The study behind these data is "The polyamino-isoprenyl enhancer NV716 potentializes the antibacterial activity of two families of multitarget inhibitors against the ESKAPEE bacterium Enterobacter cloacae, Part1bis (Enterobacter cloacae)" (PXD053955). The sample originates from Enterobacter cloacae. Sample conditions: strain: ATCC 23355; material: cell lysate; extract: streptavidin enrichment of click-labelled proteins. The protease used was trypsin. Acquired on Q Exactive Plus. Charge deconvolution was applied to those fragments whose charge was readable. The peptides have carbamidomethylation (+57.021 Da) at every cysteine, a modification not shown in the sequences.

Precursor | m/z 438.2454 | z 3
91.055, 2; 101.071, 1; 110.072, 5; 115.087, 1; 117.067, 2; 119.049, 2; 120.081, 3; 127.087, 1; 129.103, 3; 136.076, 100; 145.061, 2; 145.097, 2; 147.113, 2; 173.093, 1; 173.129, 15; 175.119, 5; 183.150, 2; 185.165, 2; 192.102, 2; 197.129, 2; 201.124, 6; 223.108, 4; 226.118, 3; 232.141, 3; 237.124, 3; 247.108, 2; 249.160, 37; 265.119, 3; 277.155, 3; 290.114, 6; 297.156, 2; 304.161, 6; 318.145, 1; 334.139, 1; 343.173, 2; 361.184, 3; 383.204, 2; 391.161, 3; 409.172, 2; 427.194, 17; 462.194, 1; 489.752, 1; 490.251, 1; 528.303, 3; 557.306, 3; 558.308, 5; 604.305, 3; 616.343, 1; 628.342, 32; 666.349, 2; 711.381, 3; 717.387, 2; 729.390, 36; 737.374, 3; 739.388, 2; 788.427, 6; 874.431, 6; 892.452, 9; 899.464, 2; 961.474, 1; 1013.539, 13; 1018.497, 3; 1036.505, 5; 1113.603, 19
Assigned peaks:
m/z 175.119: y1 +R
m/z 304.161: y2 +E
m/z 604.305: y5 +GKD
m/z 717.387: y6 +L
m/z 788.427: y7 +A
m/z 1013.539: y9 +PQ
m/z 201.124: b2 +SI
m/z 899.464: y8-NH3
m/z 173.129: a2
m/z 101.071: imm(Q)
Match: SIVPQALGKDER 90%
Formula: C56H97N17O19
Theoretical neutral mass: 1311.7147 Da
Mass error: -0.2 ppm
Cleavages seen: 7 of 11
Organism: Enterobacter cloacae
Observed mass: 1311.714 Da
Specificity: one end was not made by the enzyme